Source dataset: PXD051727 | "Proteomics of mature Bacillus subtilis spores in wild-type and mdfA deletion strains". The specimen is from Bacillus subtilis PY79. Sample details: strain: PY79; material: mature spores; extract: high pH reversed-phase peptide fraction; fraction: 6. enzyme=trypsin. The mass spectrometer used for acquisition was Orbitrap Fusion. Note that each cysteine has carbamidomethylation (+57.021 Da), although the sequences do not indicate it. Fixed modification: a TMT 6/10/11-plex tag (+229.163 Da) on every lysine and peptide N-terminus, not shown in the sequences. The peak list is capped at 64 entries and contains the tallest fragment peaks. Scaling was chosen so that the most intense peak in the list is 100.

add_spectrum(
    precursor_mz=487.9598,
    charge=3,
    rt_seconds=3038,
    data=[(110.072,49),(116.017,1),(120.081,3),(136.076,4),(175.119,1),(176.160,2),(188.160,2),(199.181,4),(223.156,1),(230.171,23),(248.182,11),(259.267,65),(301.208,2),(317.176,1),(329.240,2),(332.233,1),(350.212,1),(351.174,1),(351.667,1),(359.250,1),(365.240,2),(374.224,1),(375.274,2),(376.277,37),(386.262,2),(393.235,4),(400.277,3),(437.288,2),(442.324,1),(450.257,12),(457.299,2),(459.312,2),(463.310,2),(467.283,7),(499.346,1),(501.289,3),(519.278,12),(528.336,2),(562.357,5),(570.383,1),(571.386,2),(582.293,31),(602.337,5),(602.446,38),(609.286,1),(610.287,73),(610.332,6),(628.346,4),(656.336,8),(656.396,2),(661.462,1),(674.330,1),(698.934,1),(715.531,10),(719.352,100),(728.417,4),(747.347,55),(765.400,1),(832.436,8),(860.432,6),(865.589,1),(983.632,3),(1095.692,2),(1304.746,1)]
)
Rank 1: YGCHLILK, very strong, 99%
Elemental formula: C62[13C]8H114N14[15N]2O15S
Theoretical neutral mass: 1460.8579 Da
Error: -0.2 ppm
Cleavages seen: 6 of 7
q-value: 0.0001
Taxon: Bacillus subtilis
Precursor neutral mass: 1460.858 Da
Stretches of unproven order: none
What each peak is: 110.07 imm(H); 136.08 imm(Y); 230.17 intact tag; 359.25 y1-17; 365.24 a1; 376.28 y1; 393.24 b1; 450.26 b2; 582.29 a3; 602.45 y3; 610.29 b3; 715.53 y4; 719.35 a4; 747.35 b4; 832.44 a5; 860.43 b5